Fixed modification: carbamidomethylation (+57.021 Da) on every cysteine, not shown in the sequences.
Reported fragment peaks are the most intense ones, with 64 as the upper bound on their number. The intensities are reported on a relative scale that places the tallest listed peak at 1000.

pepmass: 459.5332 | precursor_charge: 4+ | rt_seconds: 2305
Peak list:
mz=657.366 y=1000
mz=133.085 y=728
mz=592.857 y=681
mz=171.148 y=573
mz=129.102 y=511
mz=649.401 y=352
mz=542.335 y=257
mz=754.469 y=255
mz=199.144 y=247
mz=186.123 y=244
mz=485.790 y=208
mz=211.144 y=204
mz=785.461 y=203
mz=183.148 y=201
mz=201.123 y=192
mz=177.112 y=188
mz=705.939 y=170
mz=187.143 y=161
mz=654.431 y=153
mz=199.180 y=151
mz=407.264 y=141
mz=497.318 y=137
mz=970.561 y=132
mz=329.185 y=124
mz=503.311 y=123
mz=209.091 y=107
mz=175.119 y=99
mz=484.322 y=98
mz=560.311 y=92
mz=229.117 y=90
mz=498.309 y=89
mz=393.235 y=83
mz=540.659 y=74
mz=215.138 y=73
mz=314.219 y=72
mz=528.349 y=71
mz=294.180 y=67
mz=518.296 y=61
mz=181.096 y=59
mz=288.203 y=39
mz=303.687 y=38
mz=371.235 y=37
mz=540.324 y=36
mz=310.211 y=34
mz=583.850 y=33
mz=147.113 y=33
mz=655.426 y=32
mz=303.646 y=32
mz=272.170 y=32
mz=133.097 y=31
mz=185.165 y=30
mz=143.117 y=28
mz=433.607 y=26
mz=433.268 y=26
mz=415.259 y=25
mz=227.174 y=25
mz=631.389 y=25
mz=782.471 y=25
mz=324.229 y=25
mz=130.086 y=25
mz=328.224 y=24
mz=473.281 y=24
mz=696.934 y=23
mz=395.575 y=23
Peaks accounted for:
ion	m/z
y6+	657.366
y11++	592.857
a2+	171.148
y12++	649.401
y10++	542.335
y14++	754.469
b2+	199.144
internal GK	186.123
y9++	485.790
internal PL	211.144
y7+	785.461
internal PL-CO	183.148
internal SL	201.123
y13++	705.939
internal IT-CO	187.143
internal LI-CO	199.180
y6++	329.185
y14+++	503.311
y1+	175.119
y5+	560.311
internal VE	229.117
y7++	393.235
internal IT	215.138
internal GKK	314.219
internal LIT-H2O	310.211
y11-H2O++	583.850
y12+++ iso1	433.607
y12+++	433.268
internal LI	227.174
internal PLI	324.229
internal LIT	328.224
y4+	473.281
y13-H2O++	696.934
y11+++	395.575
Assignment: VVEPLITLGKKPSLANR - 99%
Modified residues: none
Error: -0.2 ppm
Neutral mass: 1834.104 Da
Residues the ladder does not order: G9-K10, L14-N16

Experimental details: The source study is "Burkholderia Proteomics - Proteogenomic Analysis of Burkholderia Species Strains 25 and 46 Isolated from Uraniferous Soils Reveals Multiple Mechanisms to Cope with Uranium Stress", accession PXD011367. Sample origin: Burkholderia sp. H5.7(2011). Sample details: strain: SRS-46; genome: SAMN08567954; material: cells; treatment: uranyl nitrate; dose: 1000 µM uranium; time: 1 day; medium: 4 M medium with 0.04% yeast extract. Proteolysis: trypsin. The experiment used Q Exactive as its mass spectrometer.